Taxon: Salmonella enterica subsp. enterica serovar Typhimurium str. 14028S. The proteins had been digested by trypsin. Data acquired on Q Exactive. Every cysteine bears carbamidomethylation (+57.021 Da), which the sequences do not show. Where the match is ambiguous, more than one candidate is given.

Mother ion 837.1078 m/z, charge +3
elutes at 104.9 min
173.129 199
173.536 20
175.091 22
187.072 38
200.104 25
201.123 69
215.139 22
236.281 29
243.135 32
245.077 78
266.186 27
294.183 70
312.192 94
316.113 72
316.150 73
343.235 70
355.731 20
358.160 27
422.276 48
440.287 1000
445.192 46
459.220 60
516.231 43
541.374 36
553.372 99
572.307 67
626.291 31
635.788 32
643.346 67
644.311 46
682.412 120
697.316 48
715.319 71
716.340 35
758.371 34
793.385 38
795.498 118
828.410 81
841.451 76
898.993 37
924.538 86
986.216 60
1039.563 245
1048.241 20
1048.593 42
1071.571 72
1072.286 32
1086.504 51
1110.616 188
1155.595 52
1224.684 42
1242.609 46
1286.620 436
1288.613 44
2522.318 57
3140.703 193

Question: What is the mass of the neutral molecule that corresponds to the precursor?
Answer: A neutral mass of 2508.302 Da follows from (m/z − 1.00728) × 3.

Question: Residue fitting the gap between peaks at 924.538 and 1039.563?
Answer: The separation is 115.025, consistent with aspartate (D) at residue mass 115.027.

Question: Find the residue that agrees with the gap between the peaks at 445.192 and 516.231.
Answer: The gap equals 71.039 and corresponds to alanine (A), which has a residue mass of 71.037.

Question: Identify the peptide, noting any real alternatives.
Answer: SLDEAQAIKNTDIADELELPPVK (confidence 99%)

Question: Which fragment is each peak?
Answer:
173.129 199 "a2"
173.536 20 "?"
175.091 22 "?"
187.072 38 "AD internal"
200.104 25 "AQ internal"
201.123 69 "b2"
215.139 22 "EL-CO internal"
236.281 29 "?"
243.135 32 "EL internal"
245.077 78 "DE internal"
266.186 27 "?"
294.183 70 "PPV internal"
312.192 94 "?"
316.113 72 "DEA internal"
316.150 73 "b3"
343.235 70 "y3"
355.731 20 "?"
358.160 27 "LDE internal"
422.276 48 "y4-H2O"
440.287 1000 "y4"
445.192 46 "b4"
459.220 60 "KNTD internal"
516.231 43 "b5"
541.374 36 "?"
553.372 99 "y5"
572.307 67 "?"
626.291 31 "?"
635.788 32 "?"
643.346 67 "?"
644.311 46 "?"
682.412 120 "y6"
697.316 48 "b7-H2O"
715.319 71 "b7"
716.340 35 "?"
758.371 34 "?"
793.385 38 "b15++"
795.498 118 "y7"
828.410 81 "b8"
841.451 76 "y15++"
898.993 37 "?"
924.538 86 "y8"
986.216 60 "?"
1039.563 245 "y9"
1048.241 20 "?"
1048.593 42 "?"
1071.571 72 "?"
1072.286 32 "?"
1086.504 51 "?"
1110.616 188 "y10"
1155.595 52 "?"
1224.684 42 "?"
1242.609 46 "?"
1286.620 436 "b12"
1288.613 44 "?"
2522.318 57 "?"
3140.703 193 "?"

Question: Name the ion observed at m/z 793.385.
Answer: m/z 793.385 is b15++: the first 15 residues (SLDEAQAIKNTDIAD), charge 2+.

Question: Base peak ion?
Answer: m/z 440.287: y4, the last 4 residues (PPVK), charge 1+.

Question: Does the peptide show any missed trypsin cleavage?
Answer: 1; cleavage was missed after K9.